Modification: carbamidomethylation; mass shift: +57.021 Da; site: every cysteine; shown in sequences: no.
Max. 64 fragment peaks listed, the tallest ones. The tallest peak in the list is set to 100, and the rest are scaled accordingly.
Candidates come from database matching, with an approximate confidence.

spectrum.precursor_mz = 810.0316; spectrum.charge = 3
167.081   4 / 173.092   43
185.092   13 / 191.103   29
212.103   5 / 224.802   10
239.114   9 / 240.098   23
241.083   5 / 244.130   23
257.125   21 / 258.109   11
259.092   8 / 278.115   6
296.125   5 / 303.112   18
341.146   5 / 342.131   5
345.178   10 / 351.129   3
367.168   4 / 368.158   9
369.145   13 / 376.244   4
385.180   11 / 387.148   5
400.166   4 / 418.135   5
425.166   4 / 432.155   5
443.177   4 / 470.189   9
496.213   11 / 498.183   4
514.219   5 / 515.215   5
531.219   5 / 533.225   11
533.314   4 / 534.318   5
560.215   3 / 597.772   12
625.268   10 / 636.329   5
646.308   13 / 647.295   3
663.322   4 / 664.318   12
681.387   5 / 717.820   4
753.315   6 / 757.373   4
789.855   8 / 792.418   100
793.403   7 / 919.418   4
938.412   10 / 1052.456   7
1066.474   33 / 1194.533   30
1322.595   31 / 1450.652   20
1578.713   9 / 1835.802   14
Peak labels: 191.103 = y2 +AT; 303.112 = b3 +AAC; 432.155 = b4 +E; 560.215 = b5 +Q; 938.412 = b8 +LHQ; 1066.474 = b9 +Q; 1194.533 = b10 +Q; 597.772 = b10²⁺; 1322.595 = b11 +Q; 1450.652 = b12 +Q; 1578.713 = b13 +Q; 789.855 = b13²⁺; 1835.802 = b15 +QE; 173.092 = y2-H2O; 244.130 = y3-H2O; 345.178 = y4-H2O; 240.098 = int(EQ-H2O); 241.083 = int(EE-H2O); 257.125 = int(QQ); 258.109 = int(EQ); 259.092 = int(EE); 385.180 = int(QQQ)
Interpretation: AACEQLHQQQQQQQEETTAAT [near certain]
Modifications: only the fixed ones
Formula: C96H154N32O40S
Calculated monoisotopic mass: 2427.0721 Da
Intensity explained: 51%
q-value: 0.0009
Protein: Transcriptional activator protein Pur-alpha (Pura, P42669)
Termini: one end was not made by the enzyme

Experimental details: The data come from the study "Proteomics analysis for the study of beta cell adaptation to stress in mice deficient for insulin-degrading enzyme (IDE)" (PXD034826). The sample material stems from Mus musculus. The sample was digested using trypsin. Source instrument: timsTOF. Multiply charged fragments may be listed at their singly charged m/z, since the data were charge-deconvoluted.